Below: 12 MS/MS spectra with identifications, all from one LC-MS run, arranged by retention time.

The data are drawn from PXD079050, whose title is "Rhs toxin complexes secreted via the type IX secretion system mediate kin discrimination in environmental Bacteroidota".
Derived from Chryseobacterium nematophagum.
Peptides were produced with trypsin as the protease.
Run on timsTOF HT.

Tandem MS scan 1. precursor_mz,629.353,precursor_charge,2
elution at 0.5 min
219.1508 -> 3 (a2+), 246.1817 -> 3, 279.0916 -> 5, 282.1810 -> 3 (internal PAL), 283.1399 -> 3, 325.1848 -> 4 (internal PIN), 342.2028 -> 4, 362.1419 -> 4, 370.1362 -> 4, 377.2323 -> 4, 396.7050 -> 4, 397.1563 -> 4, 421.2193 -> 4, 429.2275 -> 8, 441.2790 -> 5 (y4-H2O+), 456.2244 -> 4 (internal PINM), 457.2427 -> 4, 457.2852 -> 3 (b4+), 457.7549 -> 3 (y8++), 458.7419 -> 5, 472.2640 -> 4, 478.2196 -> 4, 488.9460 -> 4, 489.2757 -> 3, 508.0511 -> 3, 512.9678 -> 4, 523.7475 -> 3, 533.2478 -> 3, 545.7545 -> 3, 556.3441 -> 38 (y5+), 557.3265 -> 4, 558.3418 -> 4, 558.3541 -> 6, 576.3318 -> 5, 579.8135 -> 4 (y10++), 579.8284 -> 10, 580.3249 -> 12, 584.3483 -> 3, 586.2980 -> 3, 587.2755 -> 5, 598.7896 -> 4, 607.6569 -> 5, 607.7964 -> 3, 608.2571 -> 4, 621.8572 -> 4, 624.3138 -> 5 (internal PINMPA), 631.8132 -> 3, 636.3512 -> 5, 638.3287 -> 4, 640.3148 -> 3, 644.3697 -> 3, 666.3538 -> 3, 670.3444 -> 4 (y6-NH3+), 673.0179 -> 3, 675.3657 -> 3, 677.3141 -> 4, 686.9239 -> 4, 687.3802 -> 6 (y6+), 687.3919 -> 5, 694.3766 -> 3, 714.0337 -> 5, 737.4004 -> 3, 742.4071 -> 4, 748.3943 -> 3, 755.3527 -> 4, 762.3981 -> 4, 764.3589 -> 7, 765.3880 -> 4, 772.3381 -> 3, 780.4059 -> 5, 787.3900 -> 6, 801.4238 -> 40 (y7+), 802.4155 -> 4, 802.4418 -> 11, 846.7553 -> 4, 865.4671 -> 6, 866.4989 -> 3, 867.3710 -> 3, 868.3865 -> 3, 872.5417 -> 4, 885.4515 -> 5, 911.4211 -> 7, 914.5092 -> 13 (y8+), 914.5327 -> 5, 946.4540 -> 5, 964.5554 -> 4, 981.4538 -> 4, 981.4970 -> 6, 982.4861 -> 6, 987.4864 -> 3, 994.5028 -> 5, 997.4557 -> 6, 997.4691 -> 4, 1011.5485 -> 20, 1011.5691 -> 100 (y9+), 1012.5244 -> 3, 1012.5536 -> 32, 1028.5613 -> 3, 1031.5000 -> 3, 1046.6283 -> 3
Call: VFPINMPALQK, probability 99%
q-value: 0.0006; Neutral mass: 1256.691 Da

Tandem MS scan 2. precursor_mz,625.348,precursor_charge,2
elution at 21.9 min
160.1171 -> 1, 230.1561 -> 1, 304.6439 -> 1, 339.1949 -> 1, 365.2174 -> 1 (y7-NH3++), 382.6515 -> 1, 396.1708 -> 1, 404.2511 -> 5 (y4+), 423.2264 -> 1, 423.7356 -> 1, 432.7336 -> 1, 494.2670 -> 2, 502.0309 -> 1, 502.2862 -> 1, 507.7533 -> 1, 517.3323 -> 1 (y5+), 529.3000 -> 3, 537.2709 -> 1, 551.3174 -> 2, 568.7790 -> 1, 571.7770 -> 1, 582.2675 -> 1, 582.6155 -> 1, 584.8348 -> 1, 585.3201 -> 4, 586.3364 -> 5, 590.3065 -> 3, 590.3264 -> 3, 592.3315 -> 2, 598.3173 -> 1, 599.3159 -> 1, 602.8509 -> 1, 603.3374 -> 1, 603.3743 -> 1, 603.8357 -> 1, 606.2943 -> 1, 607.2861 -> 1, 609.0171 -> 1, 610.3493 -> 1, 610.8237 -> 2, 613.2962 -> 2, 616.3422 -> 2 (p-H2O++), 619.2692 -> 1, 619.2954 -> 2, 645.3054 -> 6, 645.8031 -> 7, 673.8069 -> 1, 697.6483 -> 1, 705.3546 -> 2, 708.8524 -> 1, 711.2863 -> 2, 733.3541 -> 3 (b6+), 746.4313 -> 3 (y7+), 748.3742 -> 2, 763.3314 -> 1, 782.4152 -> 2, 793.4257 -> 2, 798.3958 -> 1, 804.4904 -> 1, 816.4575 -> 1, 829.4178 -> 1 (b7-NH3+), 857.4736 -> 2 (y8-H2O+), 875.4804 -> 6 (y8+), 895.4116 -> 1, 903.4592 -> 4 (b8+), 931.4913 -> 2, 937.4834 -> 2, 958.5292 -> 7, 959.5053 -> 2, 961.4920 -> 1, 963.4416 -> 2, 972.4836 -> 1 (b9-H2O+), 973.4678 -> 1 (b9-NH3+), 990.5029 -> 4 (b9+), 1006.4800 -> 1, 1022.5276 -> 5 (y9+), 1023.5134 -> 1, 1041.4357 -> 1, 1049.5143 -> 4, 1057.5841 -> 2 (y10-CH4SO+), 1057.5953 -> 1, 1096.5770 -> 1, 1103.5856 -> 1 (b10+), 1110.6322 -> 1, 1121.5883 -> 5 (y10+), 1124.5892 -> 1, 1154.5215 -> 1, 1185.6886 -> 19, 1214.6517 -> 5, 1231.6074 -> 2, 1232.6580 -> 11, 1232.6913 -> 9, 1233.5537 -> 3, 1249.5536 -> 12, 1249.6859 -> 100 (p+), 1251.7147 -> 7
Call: KVM[+15.9949]ETQIGSIK, probability 90%
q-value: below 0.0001; Neutral mass: 1248.681 Da

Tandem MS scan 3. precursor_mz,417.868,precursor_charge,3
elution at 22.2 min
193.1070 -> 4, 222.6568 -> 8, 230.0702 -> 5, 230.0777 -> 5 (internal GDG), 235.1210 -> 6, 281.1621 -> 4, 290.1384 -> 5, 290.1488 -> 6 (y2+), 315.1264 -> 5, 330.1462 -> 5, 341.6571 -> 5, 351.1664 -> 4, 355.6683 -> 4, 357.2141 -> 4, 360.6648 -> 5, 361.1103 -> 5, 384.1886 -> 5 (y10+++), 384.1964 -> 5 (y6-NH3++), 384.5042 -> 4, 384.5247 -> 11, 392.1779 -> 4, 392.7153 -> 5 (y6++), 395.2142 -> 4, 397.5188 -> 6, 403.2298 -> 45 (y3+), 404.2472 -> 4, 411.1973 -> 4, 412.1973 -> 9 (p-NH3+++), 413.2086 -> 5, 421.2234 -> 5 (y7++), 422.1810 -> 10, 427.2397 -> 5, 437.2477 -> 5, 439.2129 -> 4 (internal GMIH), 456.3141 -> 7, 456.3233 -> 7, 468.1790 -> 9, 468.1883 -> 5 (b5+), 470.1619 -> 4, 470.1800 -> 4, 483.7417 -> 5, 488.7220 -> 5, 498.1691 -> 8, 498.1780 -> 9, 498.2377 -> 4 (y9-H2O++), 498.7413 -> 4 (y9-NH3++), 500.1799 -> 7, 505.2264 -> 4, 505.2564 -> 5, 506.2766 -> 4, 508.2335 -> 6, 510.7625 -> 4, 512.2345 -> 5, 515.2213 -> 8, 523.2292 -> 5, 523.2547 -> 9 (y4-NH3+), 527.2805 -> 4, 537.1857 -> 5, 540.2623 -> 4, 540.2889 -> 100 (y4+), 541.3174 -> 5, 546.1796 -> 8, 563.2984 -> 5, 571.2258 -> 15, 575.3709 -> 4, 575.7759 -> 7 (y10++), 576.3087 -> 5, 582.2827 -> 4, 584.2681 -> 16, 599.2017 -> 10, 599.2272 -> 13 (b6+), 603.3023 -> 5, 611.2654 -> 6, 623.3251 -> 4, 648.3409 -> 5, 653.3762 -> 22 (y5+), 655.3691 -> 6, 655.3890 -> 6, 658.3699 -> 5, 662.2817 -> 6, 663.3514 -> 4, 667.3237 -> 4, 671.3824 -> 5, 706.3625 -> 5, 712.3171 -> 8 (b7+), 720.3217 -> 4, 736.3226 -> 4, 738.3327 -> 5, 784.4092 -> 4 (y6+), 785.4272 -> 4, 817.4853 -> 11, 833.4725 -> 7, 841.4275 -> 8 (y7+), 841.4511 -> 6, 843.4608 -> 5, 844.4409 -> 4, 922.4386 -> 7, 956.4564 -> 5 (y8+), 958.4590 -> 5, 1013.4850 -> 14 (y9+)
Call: THGDGMIHIDR, probability 99%
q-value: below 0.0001; Neutral mass: 1250.582 Da

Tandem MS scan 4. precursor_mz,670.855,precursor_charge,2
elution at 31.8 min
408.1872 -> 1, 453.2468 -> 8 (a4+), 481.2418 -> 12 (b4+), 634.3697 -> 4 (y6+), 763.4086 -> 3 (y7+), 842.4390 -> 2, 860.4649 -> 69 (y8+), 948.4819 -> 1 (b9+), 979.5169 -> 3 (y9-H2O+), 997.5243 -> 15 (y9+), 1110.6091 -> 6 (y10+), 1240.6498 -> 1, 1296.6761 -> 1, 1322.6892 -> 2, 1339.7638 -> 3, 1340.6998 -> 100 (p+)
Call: TELHPEGAIFAR, probability 99%
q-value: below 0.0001; Neutral mass: 1339.695 Da

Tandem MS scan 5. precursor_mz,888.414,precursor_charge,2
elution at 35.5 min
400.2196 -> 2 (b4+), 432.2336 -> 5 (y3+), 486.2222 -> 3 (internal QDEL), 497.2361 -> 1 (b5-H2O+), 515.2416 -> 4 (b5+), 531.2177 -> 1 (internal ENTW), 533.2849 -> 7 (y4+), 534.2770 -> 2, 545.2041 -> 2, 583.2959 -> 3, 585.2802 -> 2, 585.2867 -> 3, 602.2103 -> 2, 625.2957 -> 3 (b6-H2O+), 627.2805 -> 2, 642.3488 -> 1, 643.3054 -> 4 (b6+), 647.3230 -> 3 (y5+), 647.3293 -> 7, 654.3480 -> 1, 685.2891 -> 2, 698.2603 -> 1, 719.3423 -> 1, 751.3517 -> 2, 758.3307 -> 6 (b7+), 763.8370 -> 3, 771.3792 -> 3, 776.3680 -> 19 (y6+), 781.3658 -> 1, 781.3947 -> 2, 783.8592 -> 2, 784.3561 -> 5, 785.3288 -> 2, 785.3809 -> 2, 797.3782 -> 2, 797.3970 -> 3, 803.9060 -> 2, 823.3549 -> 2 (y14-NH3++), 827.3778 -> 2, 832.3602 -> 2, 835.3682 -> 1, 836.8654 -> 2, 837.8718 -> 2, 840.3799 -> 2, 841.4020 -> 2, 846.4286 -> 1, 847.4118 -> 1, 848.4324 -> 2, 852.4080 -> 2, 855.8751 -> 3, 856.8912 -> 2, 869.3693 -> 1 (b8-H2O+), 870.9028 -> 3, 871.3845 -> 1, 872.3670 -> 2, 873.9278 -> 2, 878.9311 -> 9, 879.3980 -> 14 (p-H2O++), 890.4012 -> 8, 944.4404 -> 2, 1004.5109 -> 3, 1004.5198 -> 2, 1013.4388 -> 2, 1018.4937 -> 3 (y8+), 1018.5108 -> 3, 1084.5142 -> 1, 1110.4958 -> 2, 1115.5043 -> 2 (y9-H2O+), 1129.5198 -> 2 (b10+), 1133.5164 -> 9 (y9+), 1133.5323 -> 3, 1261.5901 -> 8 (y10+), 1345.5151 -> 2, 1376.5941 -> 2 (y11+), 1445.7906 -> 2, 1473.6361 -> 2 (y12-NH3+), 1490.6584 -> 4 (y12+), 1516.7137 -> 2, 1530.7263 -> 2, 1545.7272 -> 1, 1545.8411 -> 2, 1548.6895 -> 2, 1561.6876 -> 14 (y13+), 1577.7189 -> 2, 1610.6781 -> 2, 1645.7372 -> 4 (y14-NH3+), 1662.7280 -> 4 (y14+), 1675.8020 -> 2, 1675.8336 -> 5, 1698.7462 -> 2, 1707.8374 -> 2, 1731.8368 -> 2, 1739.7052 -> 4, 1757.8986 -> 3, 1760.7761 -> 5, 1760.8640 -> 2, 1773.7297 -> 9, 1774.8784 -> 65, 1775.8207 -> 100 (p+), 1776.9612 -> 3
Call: LTANDQDELENTWAR, probability 99%
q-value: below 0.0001; Neutral mass: 1774.813 Da
Probable second peptide in the scan: VPTSAEWATLNTNNTR, 2+, precursor 887.94. Ions: b6+ 585.2867, y6+ 719.3423, y9+ 1004.5109, y15+ 1675.8020

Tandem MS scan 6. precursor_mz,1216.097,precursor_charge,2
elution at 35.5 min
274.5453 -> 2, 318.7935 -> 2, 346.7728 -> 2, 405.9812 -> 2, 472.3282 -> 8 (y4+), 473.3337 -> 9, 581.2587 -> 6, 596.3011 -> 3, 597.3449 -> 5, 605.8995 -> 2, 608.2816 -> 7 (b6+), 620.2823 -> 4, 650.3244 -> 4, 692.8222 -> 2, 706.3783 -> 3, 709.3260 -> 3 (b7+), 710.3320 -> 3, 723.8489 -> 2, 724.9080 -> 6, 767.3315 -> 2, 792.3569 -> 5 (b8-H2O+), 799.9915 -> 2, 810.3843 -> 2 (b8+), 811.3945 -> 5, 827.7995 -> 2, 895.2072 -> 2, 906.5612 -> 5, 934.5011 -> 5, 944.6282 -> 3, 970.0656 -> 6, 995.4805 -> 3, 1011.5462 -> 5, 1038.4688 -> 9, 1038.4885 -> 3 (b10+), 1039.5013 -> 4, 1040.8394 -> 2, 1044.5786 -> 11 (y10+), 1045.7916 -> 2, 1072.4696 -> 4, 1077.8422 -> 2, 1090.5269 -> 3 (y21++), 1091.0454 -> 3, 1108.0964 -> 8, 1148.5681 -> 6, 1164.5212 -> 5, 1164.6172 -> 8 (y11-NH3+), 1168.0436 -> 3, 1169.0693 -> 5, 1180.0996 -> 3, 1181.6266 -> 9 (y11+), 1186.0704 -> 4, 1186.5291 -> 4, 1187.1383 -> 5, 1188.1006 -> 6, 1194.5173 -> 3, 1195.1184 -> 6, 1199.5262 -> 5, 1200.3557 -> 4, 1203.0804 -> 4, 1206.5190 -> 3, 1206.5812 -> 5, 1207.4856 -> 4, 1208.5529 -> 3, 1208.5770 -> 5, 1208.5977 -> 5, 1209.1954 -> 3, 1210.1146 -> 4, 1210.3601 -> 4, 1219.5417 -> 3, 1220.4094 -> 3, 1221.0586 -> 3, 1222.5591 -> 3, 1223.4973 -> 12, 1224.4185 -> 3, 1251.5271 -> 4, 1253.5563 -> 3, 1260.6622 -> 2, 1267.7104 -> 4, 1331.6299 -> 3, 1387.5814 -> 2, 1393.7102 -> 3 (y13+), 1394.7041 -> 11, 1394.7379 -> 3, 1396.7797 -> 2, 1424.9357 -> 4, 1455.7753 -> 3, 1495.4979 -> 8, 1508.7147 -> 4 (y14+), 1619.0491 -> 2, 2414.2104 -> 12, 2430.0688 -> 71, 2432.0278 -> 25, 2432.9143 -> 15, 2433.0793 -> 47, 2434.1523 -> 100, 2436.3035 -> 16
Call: HNLGADTTLDPDHPTSATDLALR, probability 90%
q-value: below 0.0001; Neutral mass: 2430.179 Da

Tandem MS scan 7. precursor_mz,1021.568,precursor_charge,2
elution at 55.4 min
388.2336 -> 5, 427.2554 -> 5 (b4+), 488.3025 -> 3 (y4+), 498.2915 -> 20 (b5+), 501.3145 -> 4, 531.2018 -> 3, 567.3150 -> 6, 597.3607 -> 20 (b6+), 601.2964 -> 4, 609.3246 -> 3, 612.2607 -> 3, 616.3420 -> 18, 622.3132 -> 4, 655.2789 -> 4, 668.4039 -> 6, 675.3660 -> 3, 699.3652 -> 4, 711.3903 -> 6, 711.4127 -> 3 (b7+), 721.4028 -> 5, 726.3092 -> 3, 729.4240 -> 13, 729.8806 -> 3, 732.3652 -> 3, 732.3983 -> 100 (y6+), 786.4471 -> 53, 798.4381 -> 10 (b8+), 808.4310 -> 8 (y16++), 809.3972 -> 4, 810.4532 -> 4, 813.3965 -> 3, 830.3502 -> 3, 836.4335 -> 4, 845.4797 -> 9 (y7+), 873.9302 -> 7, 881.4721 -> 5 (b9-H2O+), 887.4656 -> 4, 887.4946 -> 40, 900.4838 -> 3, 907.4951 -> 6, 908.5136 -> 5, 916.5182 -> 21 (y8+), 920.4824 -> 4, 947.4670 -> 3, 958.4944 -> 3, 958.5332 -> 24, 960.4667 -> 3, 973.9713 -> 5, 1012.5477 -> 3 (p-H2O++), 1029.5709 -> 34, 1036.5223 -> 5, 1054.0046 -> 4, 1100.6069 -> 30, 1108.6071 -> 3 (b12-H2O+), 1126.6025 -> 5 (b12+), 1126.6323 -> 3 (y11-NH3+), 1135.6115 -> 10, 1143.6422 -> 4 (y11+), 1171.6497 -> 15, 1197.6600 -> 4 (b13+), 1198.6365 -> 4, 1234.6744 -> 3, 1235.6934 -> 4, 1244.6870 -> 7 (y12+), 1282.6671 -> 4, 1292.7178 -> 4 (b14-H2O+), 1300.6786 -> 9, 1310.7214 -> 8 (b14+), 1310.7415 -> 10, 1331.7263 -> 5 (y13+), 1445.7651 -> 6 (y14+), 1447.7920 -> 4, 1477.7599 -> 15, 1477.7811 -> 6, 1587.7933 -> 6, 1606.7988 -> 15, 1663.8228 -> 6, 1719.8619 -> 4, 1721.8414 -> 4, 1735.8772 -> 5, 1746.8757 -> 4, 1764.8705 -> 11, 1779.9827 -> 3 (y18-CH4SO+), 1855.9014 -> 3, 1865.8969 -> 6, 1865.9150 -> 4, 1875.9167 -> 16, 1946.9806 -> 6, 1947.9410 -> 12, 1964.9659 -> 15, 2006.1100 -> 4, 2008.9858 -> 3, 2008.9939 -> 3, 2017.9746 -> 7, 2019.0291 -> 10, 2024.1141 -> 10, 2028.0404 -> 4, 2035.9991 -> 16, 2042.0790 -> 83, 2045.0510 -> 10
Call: VVLDAVNSTGGIAIPM[+15.9949]LLDK, probability 99%
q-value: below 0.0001; Neutral mass: 2041.121 Da

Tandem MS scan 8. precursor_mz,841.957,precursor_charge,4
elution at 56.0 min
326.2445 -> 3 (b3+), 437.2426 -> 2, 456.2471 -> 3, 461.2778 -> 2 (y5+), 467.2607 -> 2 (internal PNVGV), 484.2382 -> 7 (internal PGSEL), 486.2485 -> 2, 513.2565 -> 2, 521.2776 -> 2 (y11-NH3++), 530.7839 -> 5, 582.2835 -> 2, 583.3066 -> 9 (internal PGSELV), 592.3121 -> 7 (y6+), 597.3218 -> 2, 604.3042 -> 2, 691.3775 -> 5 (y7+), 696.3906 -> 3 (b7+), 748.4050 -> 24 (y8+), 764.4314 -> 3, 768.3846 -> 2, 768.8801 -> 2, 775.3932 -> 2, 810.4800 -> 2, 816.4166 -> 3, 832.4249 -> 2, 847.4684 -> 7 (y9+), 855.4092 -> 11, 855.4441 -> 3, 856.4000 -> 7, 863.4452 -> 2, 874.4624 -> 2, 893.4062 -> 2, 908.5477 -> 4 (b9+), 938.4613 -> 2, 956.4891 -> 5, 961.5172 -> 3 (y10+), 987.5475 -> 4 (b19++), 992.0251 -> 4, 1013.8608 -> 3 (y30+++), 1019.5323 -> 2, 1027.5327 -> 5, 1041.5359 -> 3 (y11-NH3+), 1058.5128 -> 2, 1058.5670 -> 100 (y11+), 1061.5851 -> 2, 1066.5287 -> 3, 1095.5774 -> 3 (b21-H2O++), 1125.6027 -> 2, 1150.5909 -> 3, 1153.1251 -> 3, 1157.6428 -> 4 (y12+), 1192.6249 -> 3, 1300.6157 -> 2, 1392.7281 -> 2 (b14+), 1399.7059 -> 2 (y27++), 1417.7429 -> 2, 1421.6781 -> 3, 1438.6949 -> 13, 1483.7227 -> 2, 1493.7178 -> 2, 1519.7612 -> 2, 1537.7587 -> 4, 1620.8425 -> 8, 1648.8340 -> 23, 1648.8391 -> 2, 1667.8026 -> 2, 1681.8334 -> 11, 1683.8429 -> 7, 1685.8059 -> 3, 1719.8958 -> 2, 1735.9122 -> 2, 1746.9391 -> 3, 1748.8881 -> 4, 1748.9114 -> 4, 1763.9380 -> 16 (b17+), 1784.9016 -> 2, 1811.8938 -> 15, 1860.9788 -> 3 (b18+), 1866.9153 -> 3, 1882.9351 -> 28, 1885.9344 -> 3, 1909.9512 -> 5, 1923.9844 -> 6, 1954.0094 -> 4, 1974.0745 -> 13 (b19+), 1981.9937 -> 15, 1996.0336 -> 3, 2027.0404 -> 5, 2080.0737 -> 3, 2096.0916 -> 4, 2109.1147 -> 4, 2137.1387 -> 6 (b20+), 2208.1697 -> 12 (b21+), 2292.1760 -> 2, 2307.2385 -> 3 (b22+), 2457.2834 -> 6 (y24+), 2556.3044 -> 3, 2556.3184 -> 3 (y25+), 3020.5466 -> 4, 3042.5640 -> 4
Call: LLVPGSELVGTDPNTRNPIYAVPNVGVMSGIGK, probability 99%
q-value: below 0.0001; Neutral mass: 3363.799 Da

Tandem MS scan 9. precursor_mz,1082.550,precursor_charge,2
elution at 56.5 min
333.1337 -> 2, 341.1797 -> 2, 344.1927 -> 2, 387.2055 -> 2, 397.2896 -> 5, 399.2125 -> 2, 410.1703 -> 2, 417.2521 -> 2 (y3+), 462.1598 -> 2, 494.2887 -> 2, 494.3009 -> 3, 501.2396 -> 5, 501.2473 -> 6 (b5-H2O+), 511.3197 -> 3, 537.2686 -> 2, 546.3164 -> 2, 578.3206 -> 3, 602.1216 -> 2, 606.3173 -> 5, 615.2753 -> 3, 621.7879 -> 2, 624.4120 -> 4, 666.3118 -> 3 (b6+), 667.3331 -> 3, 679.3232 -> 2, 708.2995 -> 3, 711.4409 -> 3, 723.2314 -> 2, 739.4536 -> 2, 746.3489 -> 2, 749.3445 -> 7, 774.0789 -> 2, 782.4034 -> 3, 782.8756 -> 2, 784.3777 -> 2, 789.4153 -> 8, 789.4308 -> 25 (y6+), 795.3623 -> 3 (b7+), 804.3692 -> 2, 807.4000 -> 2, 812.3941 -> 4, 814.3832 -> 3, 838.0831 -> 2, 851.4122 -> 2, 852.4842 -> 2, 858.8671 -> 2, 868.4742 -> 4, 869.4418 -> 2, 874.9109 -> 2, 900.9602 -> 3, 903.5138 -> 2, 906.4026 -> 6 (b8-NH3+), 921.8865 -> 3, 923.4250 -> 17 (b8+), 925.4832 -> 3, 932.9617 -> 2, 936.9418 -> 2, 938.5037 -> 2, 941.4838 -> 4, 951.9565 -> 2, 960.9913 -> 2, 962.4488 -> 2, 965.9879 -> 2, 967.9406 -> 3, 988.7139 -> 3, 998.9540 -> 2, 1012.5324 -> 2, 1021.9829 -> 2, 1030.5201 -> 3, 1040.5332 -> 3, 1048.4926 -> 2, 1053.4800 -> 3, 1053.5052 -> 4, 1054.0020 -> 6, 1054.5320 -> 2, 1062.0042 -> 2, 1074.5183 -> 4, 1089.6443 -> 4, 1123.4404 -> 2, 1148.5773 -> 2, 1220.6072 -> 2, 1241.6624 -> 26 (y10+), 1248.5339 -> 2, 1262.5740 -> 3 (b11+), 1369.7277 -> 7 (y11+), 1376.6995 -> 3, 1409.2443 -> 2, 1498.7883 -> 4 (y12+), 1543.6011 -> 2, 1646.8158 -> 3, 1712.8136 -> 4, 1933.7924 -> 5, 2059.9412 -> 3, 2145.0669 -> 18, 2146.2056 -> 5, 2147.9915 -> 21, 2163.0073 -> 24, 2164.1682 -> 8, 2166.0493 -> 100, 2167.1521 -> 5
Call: GNLSFFEQPNQLPFQIER, probability 90%
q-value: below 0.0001; Neutral mass: 2163.085 Da

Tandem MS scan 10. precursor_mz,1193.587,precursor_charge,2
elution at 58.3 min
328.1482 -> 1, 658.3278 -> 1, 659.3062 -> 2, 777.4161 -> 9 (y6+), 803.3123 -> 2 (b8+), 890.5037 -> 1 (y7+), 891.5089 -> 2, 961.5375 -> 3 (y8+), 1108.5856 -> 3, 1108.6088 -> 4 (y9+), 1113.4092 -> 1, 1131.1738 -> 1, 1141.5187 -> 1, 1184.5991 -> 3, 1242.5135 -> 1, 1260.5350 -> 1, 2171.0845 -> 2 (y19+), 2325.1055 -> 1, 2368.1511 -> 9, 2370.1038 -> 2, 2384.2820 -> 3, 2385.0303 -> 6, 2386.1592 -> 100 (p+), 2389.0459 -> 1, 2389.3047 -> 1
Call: QSGAETNDFNTIFALPEYIQK, probability 90%
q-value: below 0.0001; Neutral mass: 2385.159 Da

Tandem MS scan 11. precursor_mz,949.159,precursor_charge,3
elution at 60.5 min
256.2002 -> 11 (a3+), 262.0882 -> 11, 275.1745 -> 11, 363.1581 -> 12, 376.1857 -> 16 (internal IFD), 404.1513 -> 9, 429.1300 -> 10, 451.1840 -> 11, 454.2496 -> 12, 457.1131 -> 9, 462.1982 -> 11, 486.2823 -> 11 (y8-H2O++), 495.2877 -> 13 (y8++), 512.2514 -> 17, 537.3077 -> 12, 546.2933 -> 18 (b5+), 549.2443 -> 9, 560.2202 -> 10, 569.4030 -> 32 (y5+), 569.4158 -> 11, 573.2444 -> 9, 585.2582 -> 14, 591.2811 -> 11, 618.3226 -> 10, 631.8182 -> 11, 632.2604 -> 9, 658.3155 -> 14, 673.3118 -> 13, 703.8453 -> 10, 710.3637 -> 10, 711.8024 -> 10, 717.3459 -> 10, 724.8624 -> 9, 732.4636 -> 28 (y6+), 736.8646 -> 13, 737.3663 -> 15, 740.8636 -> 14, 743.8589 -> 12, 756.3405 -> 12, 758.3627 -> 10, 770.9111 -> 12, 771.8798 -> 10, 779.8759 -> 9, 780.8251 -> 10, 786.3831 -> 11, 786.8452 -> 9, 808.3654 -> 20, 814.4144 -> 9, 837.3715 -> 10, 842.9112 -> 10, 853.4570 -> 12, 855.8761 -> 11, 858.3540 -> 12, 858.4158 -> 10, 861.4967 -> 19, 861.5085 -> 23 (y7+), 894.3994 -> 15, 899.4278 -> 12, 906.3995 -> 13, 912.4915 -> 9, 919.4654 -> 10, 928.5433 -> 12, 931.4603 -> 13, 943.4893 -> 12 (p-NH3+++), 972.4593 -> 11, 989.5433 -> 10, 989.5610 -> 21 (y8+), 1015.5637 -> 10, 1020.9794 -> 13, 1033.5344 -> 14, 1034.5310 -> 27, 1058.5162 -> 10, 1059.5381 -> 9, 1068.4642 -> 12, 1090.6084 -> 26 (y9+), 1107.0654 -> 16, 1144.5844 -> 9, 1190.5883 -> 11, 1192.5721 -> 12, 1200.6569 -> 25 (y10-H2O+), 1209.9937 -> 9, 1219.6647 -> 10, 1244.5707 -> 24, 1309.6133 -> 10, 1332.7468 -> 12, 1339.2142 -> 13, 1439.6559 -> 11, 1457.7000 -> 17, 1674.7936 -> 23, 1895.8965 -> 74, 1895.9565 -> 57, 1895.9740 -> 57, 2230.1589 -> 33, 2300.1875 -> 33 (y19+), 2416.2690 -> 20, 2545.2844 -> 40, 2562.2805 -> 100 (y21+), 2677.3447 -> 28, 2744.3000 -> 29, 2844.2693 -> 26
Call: AVIFDAYNEAKEYIQTQEYPLVIK, probability 90%
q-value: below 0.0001; Neutral mass: 2844.455 Da

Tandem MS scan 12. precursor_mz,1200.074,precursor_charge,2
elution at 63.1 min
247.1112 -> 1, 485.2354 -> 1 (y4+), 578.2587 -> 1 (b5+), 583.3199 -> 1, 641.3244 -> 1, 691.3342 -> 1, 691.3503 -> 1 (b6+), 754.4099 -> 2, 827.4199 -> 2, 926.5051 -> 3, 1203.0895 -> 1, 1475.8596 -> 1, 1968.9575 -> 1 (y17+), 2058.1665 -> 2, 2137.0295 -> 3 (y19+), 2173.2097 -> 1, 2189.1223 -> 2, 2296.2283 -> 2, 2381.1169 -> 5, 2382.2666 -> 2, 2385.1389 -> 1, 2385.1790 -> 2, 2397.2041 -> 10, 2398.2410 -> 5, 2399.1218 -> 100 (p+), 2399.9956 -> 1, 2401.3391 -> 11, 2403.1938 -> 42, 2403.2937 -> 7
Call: DFPAFIITDDKGNDFFADLTH, probability 90%
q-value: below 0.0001; Neutral mass: 2398.133 Da